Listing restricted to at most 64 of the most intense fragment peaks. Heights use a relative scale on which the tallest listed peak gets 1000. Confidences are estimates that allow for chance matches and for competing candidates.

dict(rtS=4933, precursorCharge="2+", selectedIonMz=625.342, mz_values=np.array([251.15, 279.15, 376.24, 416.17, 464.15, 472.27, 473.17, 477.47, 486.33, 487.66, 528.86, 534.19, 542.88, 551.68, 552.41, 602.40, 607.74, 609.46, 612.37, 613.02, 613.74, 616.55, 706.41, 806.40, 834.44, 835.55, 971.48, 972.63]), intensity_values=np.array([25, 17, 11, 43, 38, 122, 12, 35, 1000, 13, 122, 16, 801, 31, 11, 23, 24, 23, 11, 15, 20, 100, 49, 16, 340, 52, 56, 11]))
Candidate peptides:
* [TMT6plex]-LEAYQHLF - 99%
Calculated mass: 1248.6706 Da
Matched intensity: 86%
Bond coverage: 5 of 7
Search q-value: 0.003
Cleavage: one end was not made by the enzyme
Ions assigned: b_6²⁺ 486.33; b_7²⁺ 542.88; b_5 834.44; b_2 472.27; precursor-H2O²⁺ 616.55; b_6 971.48; b_5 iso1 835.55; b_4 706.41; y_3 416.17; y_2 279.15; b_2 iso1 473.17; b_6 iso1 972.63

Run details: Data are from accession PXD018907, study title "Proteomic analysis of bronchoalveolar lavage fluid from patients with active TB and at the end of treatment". The biological material was derived from Homo sapiens. Sample details: material: bronchoalveolar lavage fluid supernatant; mixed groups: active TB pretreatment and end of treatment in one TMT set; extract: albumin and IgG depleted, C18 StageTip fractionated peptides; fraction: fraction 5. Proteins were digested with trypsin. Instrument = Orbitrap Fusion Lumos; fragmentation = CID. Expect fragment mass errors of up to 0.5 m/z.